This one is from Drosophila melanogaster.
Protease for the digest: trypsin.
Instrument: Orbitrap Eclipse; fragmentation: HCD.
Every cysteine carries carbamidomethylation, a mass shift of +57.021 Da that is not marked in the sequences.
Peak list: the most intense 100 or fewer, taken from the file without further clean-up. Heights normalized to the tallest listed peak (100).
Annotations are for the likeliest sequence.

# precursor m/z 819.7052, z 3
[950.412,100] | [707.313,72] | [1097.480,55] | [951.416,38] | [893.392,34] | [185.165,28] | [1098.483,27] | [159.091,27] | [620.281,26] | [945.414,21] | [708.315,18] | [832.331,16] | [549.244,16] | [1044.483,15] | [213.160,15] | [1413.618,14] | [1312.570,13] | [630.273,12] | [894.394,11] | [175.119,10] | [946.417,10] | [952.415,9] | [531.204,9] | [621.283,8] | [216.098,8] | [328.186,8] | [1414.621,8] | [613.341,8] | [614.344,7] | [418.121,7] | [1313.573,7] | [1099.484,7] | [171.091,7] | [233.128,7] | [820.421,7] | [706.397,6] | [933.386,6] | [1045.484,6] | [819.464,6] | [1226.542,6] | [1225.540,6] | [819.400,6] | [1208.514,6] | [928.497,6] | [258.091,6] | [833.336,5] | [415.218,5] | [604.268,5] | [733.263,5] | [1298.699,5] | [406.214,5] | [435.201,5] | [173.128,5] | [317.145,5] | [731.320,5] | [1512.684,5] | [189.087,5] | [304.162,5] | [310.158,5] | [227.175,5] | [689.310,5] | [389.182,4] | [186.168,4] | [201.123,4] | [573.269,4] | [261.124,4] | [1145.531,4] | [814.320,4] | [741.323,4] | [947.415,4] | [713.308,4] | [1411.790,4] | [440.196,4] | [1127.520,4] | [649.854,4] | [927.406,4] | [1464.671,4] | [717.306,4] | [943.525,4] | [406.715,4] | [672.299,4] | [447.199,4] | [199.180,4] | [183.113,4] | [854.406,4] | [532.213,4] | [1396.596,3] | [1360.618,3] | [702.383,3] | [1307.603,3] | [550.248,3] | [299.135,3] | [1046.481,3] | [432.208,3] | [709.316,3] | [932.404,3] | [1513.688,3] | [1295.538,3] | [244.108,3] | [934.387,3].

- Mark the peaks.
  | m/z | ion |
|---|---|
| 159.091 | W immonium |
| 173.128 | internal VT-CO |
| 175.119 | y1 |
| 183.113 | internal VT-H2O |
| 185.165 | a2 |
| 186.168 | a2 M+1 |
| 189.087 | internal TS |
| 201.123 | internal VT |
| 213.160 | b2 |
| 216.098 | internal SQ |
| 244.108 | internal GW |
| 258.091 | internal PC |
| 299.135 | internal TSQ-H2O |
| 304.162 | y2 |
| 317.145 | internal TSQ |
| 328.186 | b3 |
| 415.218 | b4 |
| 418.121 | internal PCC |
| 435.201 | y3 |
| 447.199 | y7++ |
| 531.204 | internal PCCI |
| 549.244 | y4 |
| 550.248 | y4 M+1 |
| 604.268 | y10-H2O++ |
| 620.281 | y5 |
| 621.283 | y5 M+1 |
| 630.273 | internal PCCIV |
| 672.299 | b6 |
| 707.313 | y6 |
| 708.315 | y6 M+1 |
| 709.316 | y6 M+2 |
| 731.320 | internal PCCIVT |
| 814.320 | b7-H2O |
| 832.331 | b7 |
| 833.336 | b7 M+1 |
| 893.392 | y7 |
| 894.394 | y7 M+1 |
| 927.406 | b8-H2O |
| 932.404 | y8-H2O |
| 933.386 | y8-NH3 |
| 934.387 | y8-NH3 M+1 |
| 945.414 | b8 |
| 946.417 | b8 M+1 |
| 947.415 | b8 M+2 |
| 950.412 | y8 |
| 951.416 | y8 M+1 |
| 952.415 | y8 M+2 |
| 1044.483 | b9 |
| 1045.484 | b9 M+1 |
| 1046.481 | b9 M+2 |
| 1097.480 | y9 |
| 1098.483 | y9 M+1 |
| 1099.484 | y9 M+2 |
| 1127.520 | b10-H2O |
| 1145.531 | b10 |
| 1208.514 | y10-NH3 |
| 1225.540 | y10 |
| 1226.542 | y10 M+1 |
| 1295.538 | y11-NH3 |
| 1312.570 | y11 |
| 1313.573 | y11 M+1 |
| 1360.618 | b12 |
| 1396.596 | y12-NH3 |
| 1413.618 | y12 |
| 1414.621 | y12 M+1 |
| 1512.684 | y13 |
| 1513.688 | y13 M+1 |

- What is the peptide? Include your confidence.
  LVDSPCCIVTSQFGWSANMER
Certainty: 99%

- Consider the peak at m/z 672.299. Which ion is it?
  The ion observed at m/z 672.299 is b6. It represents the first 6 residues (LVDSPC), charge 1+.

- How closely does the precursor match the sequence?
  The theoretical value, m/z 819.7047, yields a relative error of +0.6 ppm.